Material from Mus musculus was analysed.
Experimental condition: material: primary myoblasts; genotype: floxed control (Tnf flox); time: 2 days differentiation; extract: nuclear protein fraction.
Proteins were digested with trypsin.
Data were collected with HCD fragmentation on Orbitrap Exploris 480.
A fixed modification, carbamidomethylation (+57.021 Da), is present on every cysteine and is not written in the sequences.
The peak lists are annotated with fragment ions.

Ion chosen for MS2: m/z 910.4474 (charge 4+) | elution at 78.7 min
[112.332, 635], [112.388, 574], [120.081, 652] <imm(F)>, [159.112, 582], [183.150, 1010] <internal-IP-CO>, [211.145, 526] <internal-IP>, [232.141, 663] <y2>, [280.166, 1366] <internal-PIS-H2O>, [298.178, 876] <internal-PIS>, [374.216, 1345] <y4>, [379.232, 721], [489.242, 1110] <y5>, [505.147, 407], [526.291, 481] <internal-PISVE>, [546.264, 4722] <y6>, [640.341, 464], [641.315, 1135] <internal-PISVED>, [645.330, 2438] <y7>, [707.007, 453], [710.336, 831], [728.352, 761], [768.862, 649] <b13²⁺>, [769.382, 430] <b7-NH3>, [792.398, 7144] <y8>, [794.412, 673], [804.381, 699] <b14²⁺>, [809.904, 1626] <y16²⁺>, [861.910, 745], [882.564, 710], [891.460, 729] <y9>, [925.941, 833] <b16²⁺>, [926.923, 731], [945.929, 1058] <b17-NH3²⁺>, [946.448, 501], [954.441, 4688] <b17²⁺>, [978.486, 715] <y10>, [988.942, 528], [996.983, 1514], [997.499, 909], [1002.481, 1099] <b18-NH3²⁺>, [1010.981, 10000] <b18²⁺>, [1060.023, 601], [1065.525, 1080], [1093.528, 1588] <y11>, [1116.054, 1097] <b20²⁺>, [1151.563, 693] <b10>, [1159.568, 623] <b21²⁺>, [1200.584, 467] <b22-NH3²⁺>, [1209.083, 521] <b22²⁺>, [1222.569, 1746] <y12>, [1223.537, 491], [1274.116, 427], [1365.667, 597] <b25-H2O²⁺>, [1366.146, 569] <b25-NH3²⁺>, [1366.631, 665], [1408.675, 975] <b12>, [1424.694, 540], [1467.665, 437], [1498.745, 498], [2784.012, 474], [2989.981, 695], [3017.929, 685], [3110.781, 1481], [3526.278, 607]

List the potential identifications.
KPVSGMWDHLQEQANEGIPISVEDSVFVGDAAGR
Certainty: 0.99
Competing matches: none

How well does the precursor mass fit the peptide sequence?
Calc. m/z 910.4441, error +3.7 ppm.

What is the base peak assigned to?
At m/z 1010.981 the ion is b18²⁺, which denotes the first 18 residues (KPVSGMWDHLQEQANEGI), charge 2+.